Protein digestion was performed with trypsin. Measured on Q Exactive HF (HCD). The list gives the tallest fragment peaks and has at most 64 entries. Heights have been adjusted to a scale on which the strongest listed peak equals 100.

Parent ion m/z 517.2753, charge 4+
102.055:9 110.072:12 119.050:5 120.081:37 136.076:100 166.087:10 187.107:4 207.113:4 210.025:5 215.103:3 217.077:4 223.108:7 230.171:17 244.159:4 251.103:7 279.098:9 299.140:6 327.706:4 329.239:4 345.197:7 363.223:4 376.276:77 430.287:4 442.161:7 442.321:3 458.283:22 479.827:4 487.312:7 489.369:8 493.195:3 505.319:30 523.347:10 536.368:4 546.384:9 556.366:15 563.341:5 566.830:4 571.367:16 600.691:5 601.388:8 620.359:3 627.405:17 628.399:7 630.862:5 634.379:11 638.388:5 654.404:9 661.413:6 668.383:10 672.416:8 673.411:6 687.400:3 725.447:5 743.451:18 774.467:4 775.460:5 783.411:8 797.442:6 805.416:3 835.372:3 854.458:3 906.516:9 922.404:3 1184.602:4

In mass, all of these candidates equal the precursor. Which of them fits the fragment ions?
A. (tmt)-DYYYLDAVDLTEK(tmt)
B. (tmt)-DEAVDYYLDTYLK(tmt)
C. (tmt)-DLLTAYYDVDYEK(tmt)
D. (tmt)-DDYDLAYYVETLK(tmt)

C, that is, (tmt)-DLLTAYYDVDYEK(tmt). Matched ions (b and y): 3 for A, 3 for B, 11 for C and 3 for D.

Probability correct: 0.99
Marked peaks: 136.08 = immonium Y, 376.28 = y1, 505.32 = y2, 458.28 = b2, 743.45 = b5, 230.17 = cleaved tag, 571.37 = b3, 668.38 = y3, 654.40 = b4-H2O, 279.10 = internal YD, 906.52 = b6, 102.06 = immonium E, 783.41 = y4, 672.42 = b4, 442.16 = internal YYD, 345.20 = b1, 487.31 = y2-H2O, 251.10 = internal YD-CO, 725.45 = b5-H2O, 430.29 = a2, 187.11 = internal DV-CO, 1184.60 = b8, 244.16 = y2-H2O²⁺, 215.10 = internal DV, 493.20 = internal YDVD
Likely also present: (tmt)-VINAFNDGLK(tmt)/3 at m/z 516.98, with 442.32 = b2, 546.38 = y3, 556.37 = b3, 627.41 = b4, 661.41 = y4